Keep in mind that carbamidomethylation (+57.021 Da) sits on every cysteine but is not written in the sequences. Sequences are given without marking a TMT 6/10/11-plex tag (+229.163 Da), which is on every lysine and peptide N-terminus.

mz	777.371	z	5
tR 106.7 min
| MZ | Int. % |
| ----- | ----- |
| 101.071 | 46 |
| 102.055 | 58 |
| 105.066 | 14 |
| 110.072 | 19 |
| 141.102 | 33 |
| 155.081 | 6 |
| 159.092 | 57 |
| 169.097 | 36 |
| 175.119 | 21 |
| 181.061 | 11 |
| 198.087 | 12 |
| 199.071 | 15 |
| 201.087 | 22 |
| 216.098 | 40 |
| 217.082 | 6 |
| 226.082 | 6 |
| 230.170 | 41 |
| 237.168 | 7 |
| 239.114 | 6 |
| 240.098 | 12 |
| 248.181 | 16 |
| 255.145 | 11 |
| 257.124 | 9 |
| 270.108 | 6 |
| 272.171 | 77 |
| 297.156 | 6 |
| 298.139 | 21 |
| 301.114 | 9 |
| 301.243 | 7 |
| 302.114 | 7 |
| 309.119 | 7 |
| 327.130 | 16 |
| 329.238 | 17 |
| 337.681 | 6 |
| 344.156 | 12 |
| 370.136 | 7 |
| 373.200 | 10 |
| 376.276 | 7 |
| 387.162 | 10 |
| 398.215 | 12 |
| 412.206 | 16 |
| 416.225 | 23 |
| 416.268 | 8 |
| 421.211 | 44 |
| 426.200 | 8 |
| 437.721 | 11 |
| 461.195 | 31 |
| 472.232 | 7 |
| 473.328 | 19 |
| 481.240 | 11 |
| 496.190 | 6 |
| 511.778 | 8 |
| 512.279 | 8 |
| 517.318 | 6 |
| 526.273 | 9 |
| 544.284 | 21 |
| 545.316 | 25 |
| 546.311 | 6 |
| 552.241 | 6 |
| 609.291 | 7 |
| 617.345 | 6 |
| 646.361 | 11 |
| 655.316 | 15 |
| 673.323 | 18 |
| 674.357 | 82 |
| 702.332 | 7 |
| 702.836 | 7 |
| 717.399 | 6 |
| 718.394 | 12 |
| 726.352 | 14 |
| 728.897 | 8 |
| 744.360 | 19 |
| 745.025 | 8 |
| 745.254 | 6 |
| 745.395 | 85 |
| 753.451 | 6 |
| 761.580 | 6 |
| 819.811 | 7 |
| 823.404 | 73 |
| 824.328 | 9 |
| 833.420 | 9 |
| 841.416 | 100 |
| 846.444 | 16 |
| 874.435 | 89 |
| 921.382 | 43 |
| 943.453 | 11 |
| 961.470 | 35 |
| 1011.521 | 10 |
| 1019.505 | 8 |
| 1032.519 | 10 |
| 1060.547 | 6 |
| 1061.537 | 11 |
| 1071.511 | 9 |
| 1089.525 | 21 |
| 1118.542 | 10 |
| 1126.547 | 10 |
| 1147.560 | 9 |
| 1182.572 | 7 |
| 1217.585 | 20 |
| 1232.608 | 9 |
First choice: VSEEAESQQWDTSKGDQVSQNGLPAEQGS(ph)PR
Probability: 55%
Other contenders: VSEEAESQQWDTSKGDQVS(ph)QNGLPAEQGSPR - 40%
Protein: Spectrin beta chain, non-erythrocytic 1 (Sptbn1, Q62261) | Protein positions: 2109-2139 | Taxon: Mus musculus | Observed mass: 3881.819 Da
Fragment assignments (best match): 101.07 immonium Q | 102.06 immonium E | 141.10 internal PA-CO | 159.09 immonium W | 169.10 internal PA | 175.12 y1+ | 198.09 internal SQ-H2O | 199.07 internal SE-H2O | 201.09 internal EA | 216.10 internal SQ | 217.08 internal SE | 230.17 whole tag | 255.15 y2-NH3+ | 257.12 internal QQ | 272.17 y2+ | 298.14 internal PAE | 301.11 internal GDQ | 301.24 a1+ | 302.11 internal WD | 329.24 b1+ | 344.16 internal SQQ | 387.16 internal SQNG | 398.22 y4-H3PO4+ | 412.21 y8-H3PO4++ | 416.27 b2+ | 426.20 internal PAEQ | 461.20 y8++ | 496.19 y4+ | 517.32 a3+ | 526.27 y5-H3PO4+ | 545.32 b3+ | 617.35 internal SKGD | 646.36 a4+ | 655.32 y6-H3PO4+ | 674.36 b4+ | 717.40 a5+ | 726.35 y18+++ | 745.40 b5+ | 823.40 y8-H3PO4+ | 824.33 y7+ | 846.44 a6+ | 874.44 b6+ | 921.38 y8+ | 943.45 b7-H2O+ | 961.47 b7+ | 1032.52 b14++ | 1061.54 a8+ | 1071.51 b8-H2O+ | 1089.53 b8+ | 1118.54 b16++ | 1182.57 b17++ | 1217.59 b9+

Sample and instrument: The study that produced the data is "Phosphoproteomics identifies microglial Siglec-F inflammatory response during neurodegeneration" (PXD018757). The biological material was derived from Mus musculus. Cleaved with trypsin. The data were collected using HCD fragmentation.